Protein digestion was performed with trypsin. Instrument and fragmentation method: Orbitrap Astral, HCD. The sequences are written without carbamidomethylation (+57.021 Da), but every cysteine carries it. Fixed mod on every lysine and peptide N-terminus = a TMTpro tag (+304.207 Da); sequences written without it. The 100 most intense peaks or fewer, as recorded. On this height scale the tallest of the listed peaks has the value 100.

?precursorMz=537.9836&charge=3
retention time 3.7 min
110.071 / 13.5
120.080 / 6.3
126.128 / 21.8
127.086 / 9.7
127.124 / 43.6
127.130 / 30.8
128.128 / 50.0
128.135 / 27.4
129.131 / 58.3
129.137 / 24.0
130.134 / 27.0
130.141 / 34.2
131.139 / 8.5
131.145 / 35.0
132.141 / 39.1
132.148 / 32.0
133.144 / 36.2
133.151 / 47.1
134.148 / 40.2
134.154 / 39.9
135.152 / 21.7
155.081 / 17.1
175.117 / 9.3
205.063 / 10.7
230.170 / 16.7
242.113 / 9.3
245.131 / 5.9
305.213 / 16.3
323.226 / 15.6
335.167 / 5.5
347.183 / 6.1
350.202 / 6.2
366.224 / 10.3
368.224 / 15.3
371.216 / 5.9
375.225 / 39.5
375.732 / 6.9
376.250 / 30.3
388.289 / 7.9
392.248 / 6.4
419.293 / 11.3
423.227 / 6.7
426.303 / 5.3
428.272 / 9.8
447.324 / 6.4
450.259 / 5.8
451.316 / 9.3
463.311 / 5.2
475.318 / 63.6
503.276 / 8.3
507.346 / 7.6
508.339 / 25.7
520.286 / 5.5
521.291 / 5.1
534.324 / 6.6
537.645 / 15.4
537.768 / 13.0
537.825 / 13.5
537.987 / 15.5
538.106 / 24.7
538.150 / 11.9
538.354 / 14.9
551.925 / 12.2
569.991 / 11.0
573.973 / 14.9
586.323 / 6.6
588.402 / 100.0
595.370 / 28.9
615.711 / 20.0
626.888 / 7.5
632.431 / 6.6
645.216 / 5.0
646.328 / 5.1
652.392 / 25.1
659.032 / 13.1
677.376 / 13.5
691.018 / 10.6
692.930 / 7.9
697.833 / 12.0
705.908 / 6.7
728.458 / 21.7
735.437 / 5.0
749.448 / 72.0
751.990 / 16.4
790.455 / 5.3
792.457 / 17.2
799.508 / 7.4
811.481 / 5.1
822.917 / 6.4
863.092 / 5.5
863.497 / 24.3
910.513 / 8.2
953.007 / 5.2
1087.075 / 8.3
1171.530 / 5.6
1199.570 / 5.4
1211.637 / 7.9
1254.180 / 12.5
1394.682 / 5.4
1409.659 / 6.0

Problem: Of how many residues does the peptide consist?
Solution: 11 residues in total.

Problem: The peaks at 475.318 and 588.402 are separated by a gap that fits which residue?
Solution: Spacing 113.084 -> leucine or isoleucine (L/I), residue mass 113.084.

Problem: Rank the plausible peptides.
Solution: AVIM[+15.9949]GAPGSGK [0.99]

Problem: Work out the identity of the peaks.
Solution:
126.128 tag reporter
127.086 PG-CO internal
127.124 tag reporter
127.130 tag reporter
128.128 tag reporter
128.135 tag reporter
129.131 tag reporter
129.137 tag reporter
130.134 tag reporter
130.141 tag reporter
131.139 tag reporter
131.145 tag reporter
132.141 tag reporter
132.148 tag reporter
133.144 tag reporter
133.151 tag reporter
134.148 tag reporter
134.154 tag reporter
135.152 tag reporter
155.081 PG internal
205.063 M[+15.9949]G internal
242.113 PGS internal
305.213 tag ion
366.224 y5-H2O++
375.225 y5++
376.250 b1
447.324 a2
451.316 y1
475.318 b2
508.339 y2
588.402 b3
595.370 y3
652.392 y4
728.458 b5-CH4SO
735.437 b4
749.448 y5
792.457 b5
863.497 b6

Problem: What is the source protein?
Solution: GTP:AMP phosphotransferase AK3, mitochondrial (AK3, Q9UIJ7), residues 10 to 20.

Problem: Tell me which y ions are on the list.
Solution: y1, y2, y3, y4 and y5.

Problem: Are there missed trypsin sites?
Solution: No missed sites.